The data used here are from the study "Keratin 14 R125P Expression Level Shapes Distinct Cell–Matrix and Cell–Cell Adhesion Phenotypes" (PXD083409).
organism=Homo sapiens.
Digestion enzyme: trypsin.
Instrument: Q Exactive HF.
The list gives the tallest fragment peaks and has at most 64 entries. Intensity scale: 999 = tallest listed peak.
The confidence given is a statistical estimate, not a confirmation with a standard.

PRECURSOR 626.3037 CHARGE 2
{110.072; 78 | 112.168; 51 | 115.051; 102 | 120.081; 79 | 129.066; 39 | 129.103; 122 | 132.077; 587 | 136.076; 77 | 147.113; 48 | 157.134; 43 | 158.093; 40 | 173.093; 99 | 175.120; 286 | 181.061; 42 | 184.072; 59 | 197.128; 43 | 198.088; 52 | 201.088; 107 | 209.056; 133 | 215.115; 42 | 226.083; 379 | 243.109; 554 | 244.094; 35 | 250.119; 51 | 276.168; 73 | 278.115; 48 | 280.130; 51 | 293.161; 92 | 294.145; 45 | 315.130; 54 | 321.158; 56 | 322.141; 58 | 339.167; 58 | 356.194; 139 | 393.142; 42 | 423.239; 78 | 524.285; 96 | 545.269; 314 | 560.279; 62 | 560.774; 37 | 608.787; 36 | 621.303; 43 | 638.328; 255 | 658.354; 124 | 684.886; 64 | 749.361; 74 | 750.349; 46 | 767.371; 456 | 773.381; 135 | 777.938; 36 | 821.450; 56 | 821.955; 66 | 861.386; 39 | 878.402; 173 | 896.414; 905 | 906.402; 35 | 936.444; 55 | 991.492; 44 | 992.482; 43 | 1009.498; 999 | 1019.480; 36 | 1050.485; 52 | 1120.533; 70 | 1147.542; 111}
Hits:
#1 NQLEENTFTR (high, 99%)
PTMs: none | Error: +3.0 ppm | Bonds covered: 8 of 9 | Protein match: Isoform 3 of Dystonin (DST, Q03001-3) | Location: 1240-1249 | Protein's organism: Homo sapiens | Measured neutral mass: 1250.593 Da
Annotation: 120.081 = immonium F | 158.093 = y1-NH3 | 175.120 = y1 | 215.115 = a2 | 226.083 = b2-NH3 | 243.109 = b2 | 244.094 = int(EN) | 276.168 = y2 | 339.167 = b3-NH3 | 356.194 = b3 | 423.239 = y3 | 524.285 = y4 | 560.279 = y9-H2O++ | 560.774 = y9-NH3++ | 621.303 = y5-NH3 | 638.328 = y5 | 749.361 = y6-H2O | 750.349 = y6-NH3 | 767.371 = y6 | 878.402 = y7-H2O | 896.414 = y7 | 991.492 = y8-H2O | 1009.498 = y8 | 1120.533 = y9-NH3